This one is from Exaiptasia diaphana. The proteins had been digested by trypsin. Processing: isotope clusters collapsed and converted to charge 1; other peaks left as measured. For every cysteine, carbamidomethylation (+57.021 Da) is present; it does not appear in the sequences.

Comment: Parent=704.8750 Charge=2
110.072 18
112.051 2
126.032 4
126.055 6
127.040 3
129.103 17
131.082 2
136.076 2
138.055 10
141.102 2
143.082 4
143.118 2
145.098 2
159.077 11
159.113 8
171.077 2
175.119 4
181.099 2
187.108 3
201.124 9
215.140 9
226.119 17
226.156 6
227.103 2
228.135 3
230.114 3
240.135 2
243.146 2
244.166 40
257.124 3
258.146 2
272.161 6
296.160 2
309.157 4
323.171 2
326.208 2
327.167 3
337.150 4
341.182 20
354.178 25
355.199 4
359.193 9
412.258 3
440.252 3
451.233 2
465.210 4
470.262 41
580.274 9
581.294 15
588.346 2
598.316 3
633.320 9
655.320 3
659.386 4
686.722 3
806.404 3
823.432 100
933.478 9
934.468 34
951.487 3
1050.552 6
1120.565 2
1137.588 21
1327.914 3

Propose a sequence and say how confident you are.
TGISVQPQQPEPK
Match probability: 99%
Other contenders: n/a

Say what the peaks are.
129.103 = y1-H2O; 131.082 = a2; 159.077 = b2; 159.113 = int. SV-CO; 187.108 = int. SV; 201.124 = int. IS; 226.119 = int. QP; 226.156 = y2-H2O; 227.103 = int. PE; 228.135 = int. VQ; 240.135 = int. GIS-H2O; 244.166 = y2; 257.124 = int. QQ; 258.146 = int. GIS; 272.161 = b3; 341.182 = b4-H2O; 354.178 = int. QPQ; 355.199 = y3-H2O; 359.193 = b4; 440.252 = b5-H2O; 451.233 = int. PQQP; 470.262 = y4; 580.274 = int. PQQPE; 581.294 = y5-NH3; 598.316 = y5; 806.404 = y7-NH3; 823.432 = y7; 933.478 = y8-H2O; 934.468 = y8-NH3; 951.487 = y8; 1050.552 = y9; 1120.565 = y10-NH3; 1137.588 = y10